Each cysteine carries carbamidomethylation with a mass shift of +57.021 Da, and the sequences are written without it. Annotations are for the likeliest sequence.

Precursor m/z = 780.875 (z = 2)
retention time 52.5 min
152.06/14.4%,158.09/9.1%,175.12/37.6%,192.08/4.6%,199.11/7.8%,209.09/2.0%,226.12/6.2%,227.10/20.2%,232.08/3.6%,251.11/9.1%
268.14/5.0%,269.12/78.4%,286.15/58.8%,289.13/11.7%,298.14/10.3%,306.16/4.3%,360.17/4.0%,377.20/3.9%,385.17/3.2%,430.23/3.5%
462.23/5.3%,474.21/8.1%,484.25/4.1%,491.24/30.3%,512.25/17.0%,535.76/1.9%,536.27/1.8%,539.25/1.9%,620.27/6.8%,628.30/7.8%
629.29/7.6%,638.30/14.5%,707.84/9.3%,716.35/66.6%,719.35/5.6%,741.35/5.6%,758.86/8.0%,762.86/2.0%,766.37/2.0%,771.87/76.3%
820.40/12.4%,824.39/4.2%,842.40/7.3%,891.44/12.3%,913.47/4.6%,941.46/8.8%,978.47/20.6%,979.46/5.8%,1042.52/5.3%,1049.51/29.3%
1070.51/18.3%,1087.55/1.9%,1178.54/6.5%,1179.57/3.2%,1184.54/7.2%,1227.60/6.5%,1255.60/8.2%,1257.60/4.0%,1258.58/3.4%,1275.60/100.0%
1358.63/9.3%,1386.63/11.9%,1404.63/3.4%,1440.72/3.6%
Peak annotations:
175.12 y1
306.16 y2
377.20 y3
491.24 y4
719.35 y6
820.40 y7
891.44 y8
978.47 y9
1049.51 y10
1178.54 y11
1275.60 y12
638.30 y12²⁺
716.35 y13²⁺
286.15 b2
512.25 b4
741.35 b7
842.40 b8
941.46 b9
1070.51 b10
535.76 b10²⁺
1255.60 b12
628.30 b12²⁺
1386.63 b13
158.09 y1-NH3
289.13 y2-NH3
360.17 y3-NH3
474.21 y4-NH3
1257.60 y12-H2O
1258.58 y12-NH3
629.29 y12-H2O²⁺
707.84 y13-NH3²⁺
268.14 b2-H2O
269.12 b2-NH3
824.39 b8-H2O
462.23 b9-H2O²⁺
484.25 a4
913.47 a9
1042.52 a10
1227.60 a12
1358.63 a13
771.87 parent-H2O²⁺
199.11 int PE-CO
209.09 int PE-H2O
227.10 int PE
298.14 int PEA
385.17 int PEAS
Top hit: ERPEASATVENAMR
Assignment confidence: very strong
Modified residues: none | Share of listed intensity explained: 90% | Backbone bonds with an ion: 13 of 13 | Protein: Serine protease, subtilase family (SPOA0205, Q5LL24) | Organism: Ruegeria pomeroyi

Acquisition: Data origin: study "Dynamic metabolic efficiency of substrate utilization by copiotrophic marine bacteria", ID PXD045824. Species listed for the study: Alteromonas macleodii and Ruegeria pomeroyi DSS-3. The sample: strain: DSS-3; material: cells; medium: glucose + acetate. Protein cleavage by trypsin. Instrument for these spectra: Orbitrap Fusion.